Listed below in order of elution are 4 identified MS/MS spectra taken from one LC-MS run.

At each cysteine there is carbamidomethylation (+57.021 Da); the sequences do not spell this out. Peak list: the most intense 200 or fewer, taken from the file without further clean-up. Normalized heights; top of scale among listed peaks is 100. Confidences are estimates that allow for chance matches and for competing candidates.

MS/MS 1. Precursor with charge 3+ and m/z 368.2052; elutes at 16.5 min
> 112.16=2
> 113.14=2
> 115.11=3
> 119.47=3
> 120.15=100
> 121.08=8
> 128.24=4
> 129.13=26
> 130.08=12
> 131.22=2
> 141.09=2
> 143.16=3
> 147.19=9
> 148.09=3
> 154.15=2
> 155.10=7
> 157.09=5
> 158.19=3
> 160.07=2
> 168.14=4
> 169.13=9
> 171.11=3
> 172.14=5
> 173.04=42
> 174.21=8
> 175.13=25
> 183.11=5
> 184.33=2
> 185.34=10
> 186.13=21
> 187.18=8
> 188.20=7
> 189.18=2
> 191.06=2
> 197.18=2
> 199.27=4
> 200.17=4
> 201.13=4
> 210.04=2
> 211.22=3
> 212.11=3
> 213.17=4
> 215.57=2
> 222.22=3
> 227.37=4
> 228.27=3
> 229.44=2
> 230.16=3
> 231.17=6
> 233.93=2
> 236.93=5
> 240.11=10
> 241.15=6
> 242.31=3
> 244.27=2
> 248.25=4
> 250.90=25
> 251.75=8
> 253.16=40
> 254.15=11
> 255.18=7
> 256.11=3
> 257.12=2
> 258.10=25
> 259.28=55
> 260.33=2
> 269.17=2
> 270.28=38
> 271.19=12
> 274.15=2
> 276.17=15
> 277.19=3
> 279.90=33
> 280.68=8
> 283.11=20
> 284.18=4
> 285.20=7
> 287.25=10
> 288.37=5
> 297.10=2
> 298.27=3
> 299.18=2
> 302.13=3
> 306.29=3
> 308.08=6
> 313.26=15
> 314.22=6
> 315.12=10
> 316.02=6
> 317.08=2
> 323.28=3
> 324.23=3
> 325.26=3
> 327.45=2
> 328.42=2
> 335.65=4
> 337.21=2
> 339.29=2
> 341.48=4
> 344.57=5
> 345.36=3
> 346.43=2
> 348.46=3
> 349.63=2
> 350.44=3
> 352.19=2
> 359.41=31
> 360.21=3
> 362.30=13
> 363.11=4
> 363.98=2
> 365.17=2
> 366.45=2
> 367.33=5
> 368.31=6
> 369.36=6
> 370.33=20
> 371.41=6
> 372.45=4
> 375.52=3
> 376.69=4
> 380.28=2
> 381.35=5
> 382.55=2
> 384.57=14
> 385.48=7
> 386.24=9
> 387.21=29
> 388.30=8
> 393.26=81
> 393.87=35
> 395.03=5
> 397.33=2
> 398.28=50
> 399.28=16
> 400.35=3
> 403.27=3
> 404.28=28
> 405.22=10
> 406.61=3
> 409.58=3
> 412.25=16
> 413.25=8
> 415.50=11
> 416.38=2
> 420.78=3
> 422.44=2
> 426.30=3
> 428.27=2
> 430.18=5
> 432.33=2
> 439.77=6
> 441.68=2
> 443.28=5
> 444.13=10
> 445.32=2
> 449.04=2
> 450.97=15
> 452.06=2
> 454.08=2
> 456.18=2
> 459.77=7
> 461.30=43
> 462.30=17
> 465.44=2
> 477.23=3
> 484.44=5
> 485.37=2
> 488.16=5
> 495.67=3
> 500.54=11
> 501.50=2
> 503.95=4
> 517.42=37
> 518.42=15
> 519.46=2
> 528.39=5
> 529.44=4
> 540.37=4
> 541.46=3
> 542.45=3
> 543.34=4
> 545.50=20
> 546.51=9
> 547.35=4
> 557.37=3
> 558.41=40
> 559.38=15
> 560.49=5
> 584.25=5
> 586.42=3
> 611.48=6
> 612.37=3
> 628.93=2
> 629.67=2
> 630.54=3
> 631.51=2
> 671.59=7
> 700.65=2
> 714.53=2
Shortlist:
#1 IRQFPGQEK - 99%
Calculated monoisotopic mass: 1101.5931 Da
Matched intensity: 32%
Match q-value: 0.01
Marked peaks: 147.19 y1+; 276.17 y2+; 404.28 y3+; 461.30 y4+; 558.41 y5+; 279.90 y5++; 270.28 b2+; 398.28 b3+; 545.50 b4+; 129.13 y1-H2O+; 386.24 y3-H2O+; 387.21 y3-NH3+; 370.33 a3+; 362.30 p-H2O+++; 120.15 Imm-F; 388.30 y3-NH3+ 13C; 399.28 b3+ 13C; 405.22 y3+ 13C; 462.30 y4+ 13C; 546.51 b4+ 13C; 559.38 y5+ 13C

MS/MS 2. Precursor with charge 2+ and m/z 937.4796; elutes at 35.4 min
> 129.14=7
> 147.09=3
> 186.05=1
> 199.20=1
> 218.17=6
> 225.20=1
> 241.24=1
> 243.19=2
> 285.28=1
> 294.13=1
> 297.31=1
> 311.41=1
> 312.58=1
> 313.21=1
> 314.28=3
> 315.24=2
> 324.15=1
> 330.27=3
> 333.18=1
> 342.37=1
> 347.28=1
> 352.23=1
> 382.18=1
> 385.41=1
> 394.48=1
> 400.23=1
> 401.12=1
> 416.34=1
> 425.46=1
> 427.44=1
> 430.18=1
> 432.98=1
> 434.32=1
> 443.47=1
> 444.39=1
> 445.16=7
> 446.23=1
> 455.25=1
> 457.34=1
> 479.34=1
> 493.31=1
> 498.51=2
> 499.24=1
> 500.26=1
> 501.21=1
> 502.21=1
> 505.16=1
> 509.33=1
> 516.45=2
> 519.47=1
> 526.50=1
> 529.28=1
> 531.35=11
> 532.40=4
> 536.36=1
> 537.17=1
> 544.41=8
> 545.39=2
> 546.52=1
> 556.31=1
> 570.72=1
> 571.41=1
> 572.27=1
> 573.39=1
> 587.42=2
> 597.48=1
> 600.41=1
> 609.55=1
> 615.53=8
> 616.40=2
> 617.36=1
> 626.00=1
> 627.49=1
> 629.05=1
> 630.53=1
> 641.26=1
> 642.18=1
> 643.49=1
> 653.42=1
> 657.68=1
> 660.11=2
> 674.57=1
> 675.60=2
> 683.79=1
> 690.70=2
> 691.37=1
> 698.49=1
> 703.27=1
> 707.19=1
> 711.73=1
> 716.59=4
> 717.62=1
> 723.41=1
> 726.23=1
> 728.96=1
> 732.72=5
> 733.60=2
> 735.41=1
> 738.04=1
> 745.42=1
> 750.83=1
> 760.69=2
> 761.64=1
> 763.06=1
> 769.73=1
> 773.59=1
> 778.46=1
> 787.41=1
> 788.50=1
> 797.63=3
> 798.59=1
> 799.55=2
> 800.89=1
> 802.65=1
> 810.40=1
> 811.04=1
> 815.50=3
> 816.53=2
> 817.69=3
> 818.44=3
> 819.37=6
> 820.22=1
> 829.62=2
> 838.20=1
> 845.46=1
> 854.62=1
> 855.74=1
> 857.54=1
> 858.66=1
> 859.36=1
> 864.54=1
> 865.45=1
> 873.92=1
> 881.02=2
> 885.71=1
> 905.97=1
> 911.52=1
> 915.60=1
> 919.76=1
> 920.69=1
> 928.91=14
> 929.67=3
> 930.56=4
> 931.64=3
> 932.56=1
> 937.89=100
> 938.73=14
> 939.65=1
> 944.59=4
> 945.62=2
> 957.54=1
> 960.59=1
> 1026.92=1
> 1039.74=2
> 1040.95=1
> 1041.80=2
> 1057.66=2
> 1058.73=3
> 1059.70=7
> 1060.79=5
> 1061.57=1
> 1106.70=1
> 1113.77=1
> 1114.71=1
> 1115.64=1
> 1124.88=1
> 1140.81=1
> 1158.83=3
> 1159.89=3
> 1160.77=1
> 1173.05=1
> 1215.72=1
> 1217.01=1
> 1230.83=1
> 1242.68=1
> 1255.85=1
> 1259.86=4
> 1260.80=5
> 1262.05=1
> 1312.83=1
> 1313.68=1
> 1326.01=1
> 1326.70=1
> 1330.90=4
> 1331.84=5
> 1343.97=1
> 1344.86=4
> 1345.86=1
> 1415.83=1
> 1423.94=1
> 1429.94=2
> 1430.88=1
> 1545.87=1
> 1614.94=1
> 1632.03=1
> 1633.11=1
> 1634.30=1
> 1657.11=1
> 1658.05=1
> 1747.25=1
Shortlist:
#1 GGKSDVATVELGTQPTDAK - 99%
Calculated monoisotopic mass: 1872.9429 Da
Matched intensity: 37%
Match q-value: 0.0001
Marked peaks: 147.09 y1+; 218.17 y2+; 333.18 y3+; 434.32 y4+; 531.35 y5+; 760.69 y7+; 817.69 y8+; 930.56 y9+; 1059.70 y10+; 1158.83 y11+; 1259.86 y12+; 1330.90 y13+; 1429.94 y14+; 1632.03 y16+; 243.19 b3+; 330.27 b4+; 445.16 b5+; 544.41 b6+; 615.53 b7+; 716.59 b8+; 815.50 b9+; 944.59 b10+; 1057.66 b11+; 1114.71 b12+; 1215.72 b13+; 1343.97 b14+; 1657.11 b17+; 129.14 y1-H2O+; 416.34 y4-H2O+; 799.55 y8-H2O+; 1140.81 y11-H2O+; 1312.83 y13-H2O+; 1614.94 y16-NH3+; 225.20 b3-H2O+; 313.21 b4-NH3+; 427.44 b5-H2O+; 526.50 b6-H2O+; 597.48 b7-H2O+; 698.49 b8-H2O+; 797.63 b9-H2O+; 1039.74 b11-H2O+; 1326.70 b14-NH3+; 1423.94 b15-NH3+; 516.45 a6+; 587.42 a7+; 928.91 p-H2O++; 446.23 b5+ 13C; 532.40 y5+ 13C; 545.39 b6+ 13C; 616.40 b7+ 13C; 717.62 b8+ 13C; 761.64 y7+ 13C; 931.64 y9+ 13C; 945.62 b10+ 13C; 1060.79 y10+ 13C; 1430.88 y14+ 13C; 1633.11 y16+ 13C; 1658.05 b17+ 13C

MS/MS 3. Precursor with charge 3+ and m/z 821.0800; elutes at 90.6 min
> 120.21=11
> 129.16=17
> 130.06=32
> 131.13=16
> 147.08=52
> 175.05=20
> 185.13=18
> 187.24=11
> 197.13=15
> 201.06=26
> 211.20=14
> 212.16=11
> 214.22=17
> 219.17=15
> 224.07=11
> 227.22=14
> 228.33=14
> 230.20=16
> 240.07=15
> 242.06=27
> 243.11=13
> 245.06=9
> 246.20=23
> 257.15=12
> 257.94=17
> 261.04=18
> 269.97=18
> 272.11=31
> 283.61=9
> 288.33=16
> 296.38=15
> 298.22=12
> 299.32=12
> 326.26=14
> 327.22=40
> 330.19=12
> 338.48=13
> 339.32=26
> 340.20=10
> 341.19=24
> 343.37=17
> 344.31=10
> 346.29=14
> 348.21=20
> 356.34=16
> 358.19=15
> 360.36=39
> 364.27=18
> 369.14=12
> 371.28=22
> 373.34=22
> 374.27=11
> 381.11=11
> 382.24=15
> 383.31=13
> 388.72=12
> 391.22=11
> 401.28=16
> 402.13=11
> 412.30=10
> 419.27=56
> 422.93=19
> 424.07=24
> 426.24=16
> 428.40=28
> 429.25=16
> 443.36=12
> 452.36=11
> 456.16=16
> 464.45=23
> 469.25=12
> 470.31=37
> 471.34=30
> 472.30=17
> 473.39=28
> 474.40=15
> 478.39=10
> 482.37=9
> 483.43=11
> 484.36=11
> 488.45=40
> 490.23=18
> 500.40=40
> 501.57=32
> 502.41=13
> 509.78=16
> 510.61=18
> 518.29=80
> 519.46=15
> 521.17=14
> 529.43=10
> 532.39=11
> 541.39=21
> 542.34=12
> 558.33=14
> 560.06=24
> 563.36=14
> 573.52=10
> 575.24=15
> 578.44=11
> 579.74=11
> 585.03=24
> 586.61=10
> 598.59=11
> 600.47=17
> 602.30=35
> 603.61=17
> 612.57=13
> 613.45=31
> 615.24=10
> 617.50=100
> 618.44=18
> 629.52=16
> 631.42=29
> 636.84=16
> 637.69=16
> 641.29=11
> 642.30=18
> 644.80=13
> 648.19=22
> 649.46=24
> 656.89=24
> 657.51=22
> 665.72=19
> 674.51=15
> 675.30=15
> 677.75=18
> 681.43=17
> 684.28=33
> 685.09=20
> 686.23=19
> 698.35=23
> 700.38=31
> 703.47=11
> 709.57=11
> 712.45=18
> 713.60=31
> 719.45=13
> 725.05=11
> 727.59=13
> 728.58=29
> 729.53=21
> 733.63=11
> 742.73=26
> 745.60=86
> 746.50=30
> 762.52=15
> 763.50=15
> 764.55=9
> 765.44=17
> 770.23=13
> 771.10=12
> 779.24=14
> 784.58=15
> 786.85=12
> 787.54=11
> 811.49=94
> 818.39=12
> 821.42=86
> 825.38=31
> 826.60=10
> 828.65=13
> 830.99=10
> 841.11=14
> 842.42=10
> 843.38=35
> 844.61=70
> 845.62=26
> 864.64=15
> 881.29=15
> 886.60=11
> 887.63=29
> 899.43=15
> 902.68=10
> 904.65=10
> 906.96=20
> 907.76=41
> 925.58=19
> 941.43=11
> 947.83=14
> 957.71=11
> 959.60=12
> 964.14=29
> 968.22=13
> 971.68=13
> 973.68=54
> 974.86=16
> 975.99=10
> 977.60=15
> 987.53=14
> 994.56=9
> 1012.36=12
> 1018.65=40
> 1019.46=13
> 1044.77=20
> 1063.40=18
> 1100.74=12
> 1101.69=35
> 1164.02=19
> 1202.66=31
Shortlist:
#1 ASMEVIQQMLQTGAEVQEQNVK - 90%
Calculated monoisotopic mass: 2460.1989 Da
Matched intensity: 23%
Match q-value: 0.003
Marked peaks: 360.36 y3+; 488.45 y4+; 617.50 y5+; 745.60 y6+; 844.61 y7+; 973.68 y8+; 1044.77 y9+; 1101.69 y10+; 1202.66 y11+; 602.30 y11++; 419.27 b4+; 518.29 b5+; 631.42 b6+; 887.63 b8+; 1018.65 b9+; 401.28 b4-H2O+; 500.40 b5-H2O+; 613.45 b6-H2O+; 519.46 b5+ 13C; 618.44 y5+ 13C; 746.50 y6+ 13C; 845.62 y7+ 13C; 974.86 y8+ 13C; 1019.46 b9+ 13C

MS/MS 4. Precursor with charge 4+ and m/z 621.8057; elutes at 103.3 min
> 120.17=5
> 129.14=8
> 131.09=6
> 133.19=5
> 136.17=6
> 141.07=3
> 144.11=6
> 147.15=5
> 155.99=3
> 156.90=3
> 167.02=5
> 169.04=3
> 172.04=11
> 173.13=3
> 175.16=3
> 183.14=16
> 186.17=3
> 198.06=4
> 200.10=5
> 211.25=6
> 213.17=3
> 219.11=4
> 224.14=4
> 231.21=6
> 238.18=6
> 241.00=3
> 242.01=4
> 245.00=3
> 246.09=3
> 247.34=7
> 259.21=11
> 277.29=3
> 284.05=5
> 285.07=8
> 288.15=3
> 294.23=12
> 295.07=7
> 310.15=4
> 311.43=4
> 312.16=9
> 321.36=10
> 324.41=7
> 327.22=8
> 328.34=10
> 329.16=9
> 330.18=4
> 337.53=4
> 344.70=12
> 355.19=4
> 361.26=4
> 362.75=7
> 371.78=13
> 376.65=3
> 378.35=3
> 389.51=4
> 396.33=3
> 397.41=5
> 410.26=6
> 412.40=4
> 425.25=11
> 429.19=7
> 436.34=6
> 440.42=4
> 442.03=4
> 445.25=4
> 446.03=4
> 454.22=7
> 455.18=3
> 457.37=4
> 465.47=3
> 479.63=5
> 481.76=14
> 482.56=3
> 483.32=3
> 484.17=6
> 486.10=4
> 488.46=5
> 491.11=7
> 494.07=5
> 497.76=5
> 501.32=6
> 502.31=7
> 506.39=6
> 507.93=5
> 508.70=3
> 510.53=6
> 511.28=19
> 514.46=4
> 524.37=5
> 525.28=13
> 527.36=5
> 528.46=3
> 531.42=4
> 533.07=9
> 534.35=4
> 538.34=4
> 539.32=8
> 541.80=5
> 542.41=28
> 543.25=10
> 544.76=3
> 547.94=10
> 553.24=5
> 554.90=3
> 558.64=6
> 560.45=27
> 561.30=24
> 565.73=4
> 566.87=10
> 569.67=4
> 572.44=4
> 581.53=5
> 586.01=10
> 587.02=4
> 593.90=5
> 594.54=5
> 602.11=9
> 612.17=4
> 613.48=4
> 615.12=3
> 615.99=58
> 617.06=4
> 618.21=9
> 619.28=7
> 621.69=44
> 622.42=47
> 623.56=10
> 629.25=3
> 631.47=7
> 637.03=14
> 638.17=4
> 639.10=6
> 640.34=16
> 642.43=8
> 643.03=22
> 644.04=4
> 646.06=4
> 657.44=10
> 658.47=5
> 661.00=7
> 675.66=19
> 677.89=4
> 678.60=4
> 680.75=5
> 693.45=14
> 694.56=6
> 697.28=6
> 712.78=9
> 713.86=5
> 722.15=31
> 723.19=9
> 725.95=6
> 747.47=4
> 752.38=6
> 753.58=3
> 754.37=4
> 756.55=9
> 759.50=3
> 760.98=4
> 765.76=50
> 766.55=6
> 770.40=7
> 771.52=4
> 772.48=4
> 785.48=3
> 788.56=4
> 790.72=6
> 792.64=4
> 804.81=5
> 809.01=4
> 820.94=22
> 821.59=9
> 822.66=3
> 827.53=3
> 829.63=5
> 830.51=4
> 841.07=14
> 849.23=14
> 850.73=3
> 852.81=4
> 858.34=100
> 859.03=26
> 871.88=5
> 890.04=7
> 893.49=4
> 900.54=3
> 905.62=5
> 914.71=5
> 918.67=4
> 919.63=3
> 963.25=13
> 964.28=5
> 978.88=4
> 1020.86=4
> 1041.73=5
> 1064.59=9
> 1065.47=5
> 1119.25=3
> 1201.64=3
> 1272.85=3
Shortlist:
#1 NGSADDPIGQSGIAHFLEHLMFK - 99%
Calculated monoisotopic mass: 2483.1903 Da
Matched intensity: 23%
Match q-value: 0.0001
Marked peaks: 147.15 y1+; 294.23 y2+; 425.25 y3+; 538.34 y4+; 1064.59 y8+; 533.07 y8++; 1201.64 y9+; 693.45 y11++; 722.15 y12++; 481.76 y12+++; 765.76 y13++; 858.34 y15++; 963.25 y17++; 172.04 b2+; 259.21 b3+; 445.25 b5+; 770.40 b8+; 841.07 b17++; 756.55 y13-H2O++; 312.16 b4-H2O+; 657.44 b7+ or y5-H2O+; 120.17 Imm-F; 771.52 b8+ 13C; 1065.47 y8+ 13C

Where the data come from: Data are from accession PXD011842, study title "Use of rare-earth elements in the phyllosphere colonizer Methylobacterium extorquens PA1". The sample was obtained from Methylorubrum extorquens PA1. Conditions of this sample: strain: PA1; material: bacterial cells. Digested with trypsin. The peptide ions were fragmented by HCD; the mass spectrometer was Orbitrap Fusion. Fragment tolerance: 0.5 m/z.